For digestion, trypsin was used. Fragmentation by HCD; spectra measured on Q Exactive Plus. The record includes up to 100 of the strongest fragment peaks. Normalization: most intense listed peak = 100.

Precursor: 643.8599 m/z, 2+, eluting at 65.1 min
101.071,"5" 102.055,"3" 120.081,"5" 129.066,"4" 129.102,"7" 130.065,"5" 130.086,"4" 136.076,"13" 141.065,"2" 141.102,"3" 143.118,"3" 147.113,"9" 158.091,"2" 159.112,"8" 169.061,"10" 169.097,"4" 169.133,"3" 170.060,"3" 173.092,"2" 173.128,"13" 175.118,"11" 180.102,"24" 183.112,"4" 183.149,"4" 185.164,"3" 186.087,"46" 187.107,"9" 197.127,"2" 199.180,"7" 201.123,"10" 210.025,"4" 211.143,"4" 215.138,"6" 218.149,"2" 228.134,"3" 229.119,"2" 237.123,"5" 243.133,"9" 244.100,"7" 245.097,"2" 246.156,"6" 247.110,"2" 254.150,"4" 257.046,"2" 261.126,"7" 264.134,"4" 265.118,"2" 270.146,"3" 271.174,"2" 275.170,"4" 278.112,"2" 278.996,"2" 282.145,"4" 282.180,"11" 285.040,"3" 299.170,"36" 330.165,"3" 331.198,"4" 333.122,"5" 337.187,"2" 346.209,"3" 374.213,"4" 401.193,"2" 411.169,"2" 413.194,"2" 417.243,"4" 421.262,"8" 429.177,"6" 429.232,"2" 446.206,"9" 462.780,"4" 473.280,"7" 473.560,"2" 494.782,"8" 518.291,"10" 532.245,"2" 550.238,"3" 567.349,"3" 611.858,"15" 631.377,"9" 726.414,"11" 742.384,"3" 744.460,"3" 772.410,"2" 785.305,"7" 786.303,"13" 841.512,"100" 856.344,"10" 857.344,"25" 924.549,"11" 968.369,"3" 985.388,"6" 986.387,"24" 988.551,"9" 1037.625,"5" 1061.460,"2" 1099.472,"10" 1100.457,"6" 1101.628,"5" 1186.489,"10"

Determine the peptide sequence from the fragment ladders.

Taking the precursor at m/z 643.8599 with its charge of 2+, we get a neutral mass of 1285.705 Da.

y series, C-terminal residue first, counted from water plus a proton (19.018):
y1 147.113: +128.095 = K
y2 218.149: +71.036 = A
y3 275.170: +57.021 = G
y4 346.209: +71.039 = A
y5 417.243: +71.034 = A
y6 518.291: +101.048 = T
y7 631.377: +113.086 = L/I
y8 744.460: +113.083 = L/I
y9 841.512: +97.052 = P
y10 988.551: +147.039 = M(+15.99)
y11 1101.628: +113.077 = L/I
MH+ exceeds the last y ion by 185.08, corresponding to a mass that would fit A + N, or G + Q

Take a proton (1.007) as the start and read the b series from the N-terminus:
b2 186.087: +185.080 = a mass that would fit A + N, or G + Q
b3 299.170: +113.083 = L/I
b4 446.206: +147.036 = M(+15.99)

The steps fix [gap 185.080]LM[Oxidation]PLLTAAGAK, where a mass stands for residues that they leave open. Any L could be I.

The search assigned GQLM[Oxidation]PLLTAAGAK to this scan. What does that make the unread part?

185.080: GQ, 185.080 by calculation
Calculated mass 1285.706 Da; observed 1285.705 Da.

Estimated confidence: 0.99
Labelled peaks: 101.071 (Imm-Q), 129.066 (AG internal), 129.102 (y1-H2O), 130.086 (y1-NH3), 147.113 (y1), 158.091 (a2), 169.061 (b2-NH3), 173.092 (TA internal), 183.149 (PL-CO internal), 186.087 (b2), 197.127 (LT-H2O internal), 201.123 (y2-NH3), 211.143 (PL internal), 215.138 (LT internal), 218.149 (y2), 245.097 (M[Oxidation]P internal), 261.126 (LM[Oxidation] internal), 271.174 (a3), 275.170 (y3), 282.145 (b3-NH3), 299.170 (b3), 346.209 (y4), 417.243 (y5), 421.262 (y9²⁺), 429.177 (b4-NH3), 446.206 (b4), 462.780 (y10-CH4SO²⁺), 494.782 (y10²⁺), 518.291 (y6), 567.349 (PLLTAA internal), 611.858 (p-CH4SO²⁺), 631.377 (y7), 744.460 (y8), 841.512 (y9), 924.549 (y10-CH4SO), 988.551 (y10), 1101.628 (y11)